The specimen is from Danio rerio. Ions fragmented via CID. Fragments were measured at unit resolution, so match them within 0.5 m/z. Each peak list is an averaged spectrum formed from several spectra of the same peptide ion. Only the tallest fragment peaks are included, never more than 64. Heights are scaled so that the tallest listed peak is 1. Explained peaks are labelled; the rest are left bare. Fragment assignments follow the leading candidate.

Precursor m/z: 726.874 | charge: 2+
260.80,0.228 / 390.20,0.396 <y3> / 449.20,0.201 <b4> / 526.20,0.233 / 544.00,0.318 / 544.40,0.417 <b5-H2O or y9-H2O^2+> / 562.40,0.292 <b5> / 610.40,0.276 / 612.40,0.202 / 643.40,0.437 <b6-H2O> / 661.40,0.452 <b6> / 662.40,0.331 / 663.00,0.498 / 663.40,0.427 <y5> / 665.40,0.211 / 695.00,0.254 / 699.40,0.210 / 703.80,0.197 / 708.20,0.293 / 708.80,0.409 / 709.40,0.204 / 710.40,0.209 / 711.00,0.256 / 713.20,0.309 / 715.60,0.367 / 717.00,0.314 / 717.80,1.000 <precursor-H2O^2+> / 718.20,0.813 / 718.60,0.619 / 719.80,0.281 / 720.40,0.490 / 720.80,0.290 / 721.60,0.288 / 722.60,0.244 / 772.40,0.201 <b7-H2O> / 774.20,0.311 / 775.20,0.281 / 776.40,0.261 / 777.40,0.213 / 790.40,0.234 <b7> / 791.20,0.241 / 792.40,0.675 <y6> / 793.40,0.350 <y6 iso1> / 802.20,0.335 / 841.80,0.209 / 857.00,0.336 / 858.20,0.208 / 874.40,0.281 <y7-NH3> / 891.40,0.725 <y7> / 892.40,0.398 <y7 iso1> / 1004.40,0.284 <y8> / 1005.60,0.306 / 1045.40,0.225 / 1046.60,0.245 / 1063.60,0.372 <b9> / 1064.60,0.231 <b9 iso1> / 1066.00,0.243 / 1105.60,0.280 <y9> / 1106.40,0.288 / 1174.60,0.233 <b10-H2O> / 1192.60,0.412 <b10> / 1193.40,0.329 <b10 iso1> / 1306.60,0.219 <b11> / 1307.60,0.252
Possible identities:
#1 SFLTLVEC[Carbamidomethyl]LENK, probability 99%
Molecular formula: C64H105N15O21S; Monoisotopic mass: 1451.7330 Da; Cleavages seen: 8 of 11; Residues whose order the peaks leave open: S1-L3, C8-L9